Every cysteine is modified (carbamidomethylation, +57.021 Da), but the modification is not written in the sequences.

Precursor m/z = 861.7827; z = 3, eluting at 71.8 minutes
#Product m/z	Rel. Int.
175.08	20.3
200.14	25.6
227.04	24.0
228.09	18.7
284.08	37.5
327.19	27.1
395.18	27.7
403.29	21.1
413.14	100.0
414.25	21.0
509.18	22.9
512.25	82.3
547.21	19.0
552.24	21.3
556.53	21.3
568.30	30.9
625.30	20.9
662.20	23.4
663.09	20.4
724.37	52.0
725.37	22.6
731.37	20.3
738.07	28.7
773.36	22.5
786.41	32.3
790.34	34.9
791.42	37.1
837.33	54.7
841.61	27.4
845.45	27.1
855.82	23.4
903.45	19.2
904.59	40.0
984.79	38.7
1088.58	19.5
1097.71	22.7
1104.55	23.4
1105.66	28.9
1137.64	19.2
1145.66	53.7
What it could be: {"AVSSAIAQLLGEVAQGNENYAGIAAR[Label:13C(6)15N(4)]": "90%"}
Modifications: a heavy SILAC label on R26; Elemental formula: C104[13C]6H181N29[15N]4O38; Calculated monoisotopic mass: 2582.3328 Da; Precursor error: -2.5 ppm; Protein: Talin-1 (TLN1, Q9Y490); Residues the ladder does not order: A1-L9, L10-Q15, N17-E18, A21-I23, A24-R26
Peaks accounted for:
- y(3), 327.19
- y(6), 568.30
- y(7), 731.37
- b(9), 841.61
- y(8), 845.45
- parent-H2O(3+), 855.82
- y(10), 1088.58
- y(11), 1145.66

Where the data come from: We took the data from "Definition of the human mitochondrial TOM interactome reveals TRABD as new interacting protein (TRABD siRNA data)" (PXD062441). Sample species: Homo sapiens. The sample: strain: HEK293 Flp-In T-REx; material: whole cell lysate; medium: SILAC DMEM high glucose with 10% dialyzed FBS; time: 72 h after siRNA transfection; silac mix: TRABD siRNA versus non-targeting siRNA. The peptides result from digestion with trypsin. Fragmentation by HCD; spectra measured on Orbitrap Ascend. The fragment scans are low resolution (about ±0.5 m/z).